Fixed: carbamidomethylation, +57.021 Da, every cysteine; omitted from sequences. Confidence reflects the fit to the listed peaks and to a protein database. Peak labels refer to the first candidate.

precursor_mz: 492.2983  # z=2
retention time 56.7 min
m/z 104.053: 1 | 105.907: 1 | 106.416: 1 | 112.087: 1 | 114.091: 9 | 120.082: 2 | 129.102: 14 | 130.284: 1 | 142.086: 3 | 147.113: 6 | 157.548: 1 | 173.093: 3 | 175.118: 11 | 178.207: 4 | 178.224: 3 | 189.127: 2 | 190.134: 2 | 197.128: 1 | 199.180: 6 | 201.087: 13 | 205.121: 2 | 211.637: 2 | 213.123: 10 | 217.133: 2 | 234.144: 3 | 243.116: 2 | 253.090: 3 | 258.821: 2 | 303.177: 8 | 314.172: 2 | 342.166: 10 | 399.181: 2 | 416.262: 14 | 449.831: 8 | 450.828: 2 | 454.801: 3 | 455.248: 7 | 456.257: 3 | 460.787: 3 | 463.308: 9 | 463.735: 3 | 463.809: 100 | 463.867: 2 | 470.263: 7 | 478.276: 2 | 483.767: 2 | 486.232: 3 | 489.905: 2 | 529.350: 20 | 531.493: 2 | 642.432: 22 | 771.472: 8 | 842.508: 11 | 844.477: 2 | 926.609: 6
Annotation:
  112.09 R-NH3 immonium
  114.09 a1
  142.09 b1
  175.12 y1
  213.12 b2
  303.18 y2
  314.17 a3
  342.17 b3
  416.26 y3
  455.25 b4
  529.35 y4
  642.43 y5
  771.47 y6
  842.51 y7
Proposed peptide: [Acetyl]-VAELLLQR
Estimated confidence: fairly high
Mods: acetylation on the N-terminus
Elemental formula: C44H78N12O13
Precursor error: +0.9 ppm
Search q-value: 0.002
Measured neutral mass: 982.582 Da

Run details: Sample conditions: run type: standard; material: synthetic tryptic peptide pool. Note that the data were acquired on Orbitrap Fusion ETD with HCD fragmentation. Source: synthetic peptides.